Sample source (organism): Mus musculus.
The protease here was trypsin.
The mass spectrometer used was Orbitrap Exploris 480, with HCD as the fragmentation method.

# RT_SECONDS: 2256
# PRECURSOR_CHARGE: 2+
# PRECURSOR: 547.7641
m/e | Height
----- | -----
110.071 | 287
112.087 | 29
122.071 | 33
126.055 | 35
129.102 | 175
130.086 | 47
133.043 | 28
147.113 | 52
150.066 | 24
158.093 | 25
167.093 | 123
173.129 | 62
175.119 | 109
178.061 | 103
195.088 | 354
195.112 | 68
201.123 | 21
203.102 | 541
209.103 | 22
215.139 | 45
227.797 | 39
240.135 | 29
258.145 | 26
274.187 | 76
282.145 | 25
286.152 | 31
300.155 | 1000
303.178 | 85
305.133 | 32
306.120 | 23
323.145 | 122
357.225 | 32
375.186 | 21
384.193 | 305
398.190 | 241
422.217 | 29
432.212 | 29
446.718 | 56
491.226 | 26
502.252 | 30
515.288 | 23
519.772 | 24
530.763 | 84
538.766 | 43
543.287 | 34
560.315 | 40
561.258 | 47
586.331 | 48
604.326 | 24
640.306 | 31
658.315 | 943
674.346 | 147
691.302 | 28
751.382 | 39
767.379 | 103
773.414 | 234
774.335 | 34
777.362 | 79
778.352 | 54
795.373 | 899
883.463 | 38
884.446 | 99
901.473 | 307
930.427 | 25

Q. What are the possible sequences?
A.
1) SIRGEDHPPS (0.99)

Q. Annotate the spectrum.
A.
110.071  immonium H
112.087  immonium R-NH3
173.129  a2
195.112  internal-PP
201.123  b2
203.102  y2
282.145  y3-H2O
300.155  y3
357.225  b3
398.190  b7^2
446.718  b8^2
543.287  b5
640.306  b6-H2O
658.315  b6
767.379  a7
777.362  b7-H2O
778.352  b7-NH3
795.373  b7

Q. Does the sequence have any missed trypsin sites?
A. 1, C-terminal to R3.

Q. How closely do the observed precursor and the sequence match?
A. The calculated m/z comes out at 547.7649, for an error of -1.5 ppm.

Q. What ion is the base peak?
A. The peak at m/z 300.155 is the ion y3, which here means the last 3 residues (PPS), charge 1+.

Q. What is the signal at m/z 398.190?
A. You are looking at b7^2 at m/z 398.190, which corresponds to the first 7 residues (SIRGEDH), charge 2+.